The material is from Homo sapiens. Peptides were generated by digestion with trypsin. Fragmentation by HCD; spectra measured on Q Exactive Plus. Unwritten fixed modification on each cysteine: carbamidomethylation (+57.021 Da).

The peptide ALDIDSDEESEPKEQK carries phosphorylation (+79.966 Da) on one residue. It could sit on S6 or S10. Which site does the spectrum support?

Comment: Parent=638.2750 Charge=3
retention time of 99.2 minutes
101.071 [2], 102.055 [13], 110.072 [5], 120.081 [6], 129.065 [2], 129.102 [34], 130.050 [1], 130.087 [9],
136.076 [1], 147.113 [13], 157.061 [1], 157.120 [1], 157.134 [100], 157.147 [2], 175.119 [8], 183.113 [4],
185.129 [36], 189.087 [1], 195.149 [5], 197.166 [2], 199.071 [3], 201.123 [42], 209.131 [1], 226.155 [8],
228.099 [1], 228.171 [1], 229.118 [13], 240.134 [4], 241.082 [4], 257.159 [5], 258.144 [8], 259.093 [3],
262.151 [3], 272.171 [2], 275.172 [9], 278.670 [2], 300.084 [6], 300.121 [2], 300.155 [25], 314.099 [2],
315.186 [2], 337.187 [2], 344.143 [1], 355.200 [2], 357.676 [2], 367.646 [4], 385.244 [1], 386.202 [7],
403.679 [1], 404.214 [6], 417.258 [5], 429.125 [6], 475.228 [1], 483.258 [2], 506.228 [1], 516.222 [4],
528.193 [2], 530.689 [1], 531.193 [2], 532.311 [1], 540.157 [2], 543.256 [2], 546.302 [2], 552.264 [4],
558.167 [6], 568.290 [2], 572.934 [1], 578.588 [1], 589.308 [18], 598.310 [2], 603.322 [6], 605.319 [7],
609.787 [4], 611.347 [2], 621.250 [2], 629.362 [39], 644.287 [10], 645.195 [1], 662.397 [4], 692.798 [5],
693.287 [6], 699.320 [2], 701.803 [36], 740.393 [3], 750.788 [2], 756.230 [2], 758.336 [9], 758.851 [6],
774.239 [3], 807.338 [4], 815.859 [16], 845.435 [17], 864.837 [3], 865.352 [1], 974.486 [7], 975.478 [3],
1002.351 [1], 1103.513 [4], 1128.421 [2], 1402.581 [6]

Site: S6. Peptide: ALDIDS[+79.9663]DEESEPKEQK. The observation of y7 at 845.435, y8 at 974.486 and y9 at 1103.513 is consistent with S6 and inconsistent with S10.

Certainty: secure
Ion assignments: 101.071 (immonium Q), 102.055 (immonium E), 129.102 (y1-H2O), 130.087 (y1-NH3), 147.113 (y1), 157.134 (a2), 185.129 (b2), 201.123 (internal LD-CO), 226.155 (internal PK), 229.118 (internal LD), 241.082 (internal EE-H2O), 257.159 (y2-H2O), 258.144 (y2-NH3), 259.093 (internal EE), 275.172 (y2), 300.155 (b3), 315.186 (y5(2+)), 337.187 (internal EPK-H2O), 344.143 (internal DID), 355.200 (internal EPK), 386.202 (y3-H2O), 404.214 (y3), 483.258 (internal PKEQ), 532.311 (y4), 543.256 (y9-H2O(2+)), 552.264 (y9(2+)), 609.787 (y10(2+)), 611.347 (y5-H2O), 629.362 (y5), 644.287 (y11-H3PO4(2+)), 693.287 (y11(2+)), 701.803 (y12-H3PO4(2+)), 740.393 (y6-H2O), 750.788 (y12(2+)), 758.336 (y13-H3PO4(2+)), 807.338 (y13(2+)), 815.859 (y14-H3PO4(2+)), 845.435 (y7), 864.837 (y14(2+)), 974.486 (y8), 1103.513 (y9), 1402.581 (y12-H3PO4)